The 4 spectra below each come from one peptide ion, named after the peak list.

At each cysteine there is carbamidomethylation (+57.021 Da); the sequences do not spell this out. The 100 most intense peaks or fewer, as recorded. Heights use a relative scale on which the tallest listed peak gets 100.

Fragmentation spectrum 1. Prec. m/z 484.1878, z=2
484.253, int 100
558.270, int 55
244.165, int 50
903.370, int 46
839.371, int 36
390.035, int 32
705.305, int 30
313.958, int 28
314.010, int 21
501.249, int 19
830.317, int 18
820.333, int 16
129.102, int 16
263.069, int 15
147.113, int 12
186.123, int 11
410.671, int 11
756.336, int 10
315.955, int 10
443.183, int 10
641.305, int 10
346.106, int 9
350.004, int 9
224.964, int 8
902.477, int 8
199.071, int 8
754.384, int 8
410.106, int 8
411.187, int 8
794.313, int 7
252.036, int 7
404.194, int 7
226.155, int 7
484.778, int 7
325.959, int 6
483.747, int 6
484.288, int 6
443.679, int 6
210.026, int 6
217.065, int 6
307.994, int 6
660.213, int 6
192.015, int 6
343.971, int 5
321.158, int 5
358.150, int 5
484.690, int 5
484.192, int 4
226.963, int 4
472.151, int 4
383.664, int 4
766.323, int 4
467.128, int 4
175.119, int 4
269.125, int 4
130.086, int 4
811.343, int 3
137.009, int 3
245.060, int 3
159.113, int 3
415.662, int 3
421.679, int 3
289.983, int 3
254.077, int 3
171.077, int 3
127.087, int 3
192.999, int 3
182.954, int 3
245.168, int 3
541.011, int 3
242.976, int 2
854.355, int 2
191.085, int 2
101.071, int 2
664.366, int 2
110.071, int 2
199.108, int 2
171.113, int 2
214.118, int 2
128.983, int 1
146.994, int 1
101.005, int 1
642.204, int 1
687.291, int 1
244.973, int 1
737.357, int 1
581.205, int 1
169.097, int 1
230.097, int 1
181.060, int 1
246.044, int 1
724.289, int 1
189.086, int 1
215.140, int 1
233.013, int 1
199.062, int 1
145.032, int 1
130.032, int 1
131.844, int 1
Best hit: M[+15.9949]DM[+15.9949]GPCPK
Confidence: 0.99
Chemical formula: C37H62N10O14S3
Precursor error: +0.1 ppm
Peaks accounted for: y5 558.270 | y2 244.165 | y6 705.305 | y4 501.249 | y7 820.333 | y1-H2O 129.102 | b2 263.069 | y1 147.113 | y7²⁺ 410.671 | y7-CH4SO 756.336 | y6-CH4SO 641.305 | b3-CH4SO 346.106 | b2-CH4SO 199.071 | b3 410.106 | y3 404.194 | y2-H2O 226.155 | b6-CH4SO 660.213 | b4 467.128 | y1-NH3 130.086 | b2-H2O 245.060 | y2 13C 245.168

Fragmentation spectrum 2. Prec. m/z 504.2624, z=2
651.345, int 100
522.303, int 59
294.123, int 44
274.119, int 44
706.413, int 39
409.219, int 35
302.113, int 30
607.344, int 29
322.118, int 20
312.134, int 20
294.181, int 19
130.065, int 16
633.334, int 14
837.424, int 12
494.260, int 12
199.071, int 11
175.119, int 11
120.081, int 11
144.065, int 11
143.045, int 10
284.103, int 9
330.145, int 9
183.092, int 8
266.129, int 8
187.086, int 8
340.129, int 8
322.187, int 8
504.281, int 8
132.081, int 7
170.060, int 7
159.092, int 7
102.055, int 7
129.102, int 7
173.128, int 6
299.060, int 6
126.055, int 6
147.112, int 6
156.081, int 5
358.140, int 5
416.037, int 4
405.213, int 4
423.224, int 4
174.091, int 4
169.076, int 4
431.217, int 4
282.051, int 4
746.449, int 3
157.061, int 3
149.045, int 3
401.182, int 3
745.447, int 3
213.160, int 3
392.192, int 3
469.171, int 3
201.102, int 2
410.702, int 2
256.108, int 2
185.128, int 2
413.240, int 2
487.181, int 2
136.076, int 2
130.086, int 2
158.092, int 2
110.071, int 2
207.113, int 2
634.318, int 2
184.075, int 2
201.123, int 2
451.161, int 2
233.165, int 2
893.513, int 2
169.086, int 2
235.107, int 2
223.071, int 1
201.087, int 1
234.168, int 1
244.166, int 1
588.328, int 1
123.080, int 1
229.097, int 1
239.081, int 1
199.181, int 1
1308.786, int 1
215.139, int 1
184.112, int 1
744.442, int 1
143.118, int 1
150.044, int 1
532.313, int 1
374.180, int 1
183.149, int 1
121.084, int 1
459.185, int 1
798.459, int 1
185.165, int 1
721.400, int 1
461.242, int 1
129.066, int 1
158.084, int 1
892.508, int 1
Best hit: DWVLAEFK
Confidence: 0.99
Chemical formula: C49H70N10O13
Precursor error: -2.1 ppm
Peaks accounted for: a2 274.119 | y6 706.413 | b2 302.113 | y5 607.344 | y2 294.181 | y4 494.260 | F immonium 120.081 | b2-H2O 284.103 | W immonium 159.092 | E immonium 102.055 | y1-H2O 129.102 | y1 147.112 | y3-H2O 405.213 | y3 423.224 | b3 401.182 | internal-VLAE 413.240 | y1-NH3 130.086 | F immonium 13C 121.084 | internal-LAEF 461.242

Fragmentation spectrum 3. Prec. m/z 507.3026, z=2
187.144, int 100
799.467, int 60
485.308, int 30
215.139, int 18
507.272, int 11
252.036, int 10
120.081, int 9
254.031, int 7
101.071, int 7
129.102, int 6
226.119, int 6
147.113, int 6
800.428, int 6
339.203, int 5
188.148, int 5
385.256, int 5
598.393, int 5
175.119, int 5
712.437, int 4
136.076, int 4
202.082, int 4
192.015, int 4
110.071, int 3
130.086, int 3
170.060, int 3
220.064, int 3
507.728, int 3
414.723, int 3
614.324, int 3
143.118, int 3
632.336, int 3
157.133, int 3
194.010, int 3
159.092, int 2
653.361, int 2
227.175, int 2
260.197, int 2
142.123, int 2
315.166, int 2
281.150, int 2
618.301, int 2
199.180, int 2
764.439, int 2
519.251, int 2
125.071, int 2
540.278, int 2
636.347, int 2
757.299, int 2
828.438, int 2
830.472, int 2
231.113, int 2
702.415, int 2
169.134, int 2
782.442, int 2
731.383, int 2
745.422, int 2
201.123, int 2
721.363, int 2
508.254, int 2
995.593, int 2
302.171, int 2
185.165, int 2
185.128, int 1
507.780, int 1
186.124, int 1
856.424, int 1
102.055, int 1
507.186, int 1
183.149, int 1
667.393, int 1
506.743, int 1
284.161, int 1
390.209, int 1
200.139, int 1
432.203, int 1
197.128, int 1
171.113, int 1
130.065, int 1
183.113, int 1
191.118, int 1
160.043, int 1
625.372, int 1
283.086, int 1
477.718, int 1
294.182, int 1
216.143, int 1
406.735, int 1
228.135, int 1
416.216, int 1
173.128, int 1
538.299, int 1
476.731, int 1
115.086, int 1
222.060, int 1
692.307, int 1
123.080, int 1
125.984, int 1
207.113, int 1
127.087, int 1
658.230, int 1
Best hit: TISNLPQIK
Confidence: 0.99
Chemical formula: C45H80N12O14
Precursor error: -1.0 ppm
Peaks accounted for: a2 187.144 | y7 799.467 | y4 485.308 | b2 215.139 | Q immonium 101.071 | y1-H2O 129.102 | internal-PQ 226.119 | y1 147.113 | internal-LPQ 339.203 | a2 13C 188.148 | y5 598.393 | y6 712.437 | internal-SN 202.082 | y1-NH3 130.086 | y2 260.197 | internal-ISN 315.166 | y7-NH3 782.442 | internal-IS 201.123 | b3 302.171 | b3-H2O 284.161 | internal-NL-CO 200.139 | b2-H2O 197.128 | internal-IS-H2O 183.113 | b2 13C 216.143 | internal-NL 228.135 | b4 416.216 | internal-IS-CO 173.128

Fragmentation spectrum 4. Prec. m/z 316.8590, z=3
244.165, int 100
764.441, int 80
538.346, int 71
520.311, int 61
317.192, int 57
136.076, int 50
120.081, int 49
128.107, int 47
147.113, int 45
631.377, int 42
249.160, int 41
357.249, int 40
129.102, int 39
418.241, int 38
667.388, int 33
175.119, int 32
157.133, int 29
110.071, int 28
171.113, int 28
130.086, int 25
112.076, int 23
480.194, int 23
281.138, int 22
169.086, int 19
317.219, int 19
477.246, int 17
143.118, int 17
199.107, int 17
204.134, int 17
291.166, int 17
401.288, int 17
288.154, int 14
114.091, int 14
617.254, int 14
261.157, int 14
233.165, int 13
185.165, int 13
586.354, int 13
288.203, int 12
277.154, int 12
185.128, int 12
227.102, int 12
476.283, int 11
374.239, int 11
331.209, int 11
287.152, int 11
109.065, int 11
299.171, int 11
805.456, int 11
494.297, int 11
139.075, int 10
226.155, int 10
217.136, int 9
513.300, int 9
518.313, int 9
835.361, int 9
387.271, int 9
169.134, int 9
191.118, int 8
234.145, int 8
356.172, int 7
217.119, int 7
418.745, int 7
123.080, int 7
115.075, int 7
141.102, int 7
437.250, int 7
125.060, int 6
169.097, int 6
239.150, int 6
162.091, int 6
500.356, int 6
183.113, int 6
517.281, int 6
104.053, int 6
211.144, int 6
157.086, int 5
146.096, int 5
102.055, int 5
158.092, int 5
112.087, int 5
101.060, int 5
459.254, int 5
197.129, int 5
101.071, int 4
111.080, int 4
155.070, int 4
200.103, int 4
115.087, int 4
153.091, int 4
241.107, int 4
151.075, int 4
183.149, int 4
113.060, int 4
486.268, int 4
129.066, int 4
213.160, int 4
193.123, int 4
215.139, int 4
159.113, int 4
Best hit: IAPEHLLR
Confidence: 0.99
Chemical formula: C43H73N13O11
Precursor error: -0.1 ppm
Peaks accounted for: y6 764.441 | y4 538.346 | y7²⁺ 418.241 | y5 667.388 | y1 175.119 | a2 157.133 | H immonium 110.071 | internal-PEHL 477.246 | y3 401.288 | y2 288.203 | b2 185.128 | y7²⁺ 13C 418.745 | E immonium 102.055 | y1-NH3 158.092 | R-NH3 immonium 112.087

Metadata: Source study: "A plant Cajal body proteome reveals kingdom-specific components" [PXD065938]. Species: Nicotiana benthamiana. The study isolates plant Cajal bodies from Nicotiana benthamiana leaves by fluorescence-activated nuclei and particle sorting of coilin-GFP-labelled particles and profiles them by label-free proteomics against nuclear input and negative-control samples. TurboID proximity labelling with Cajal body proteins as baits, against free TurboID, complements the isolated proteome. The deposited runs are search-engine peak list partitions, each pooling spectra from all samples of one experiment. Protease: trypsin. The software merged each recognised isotope cluster into one peak at charge 1.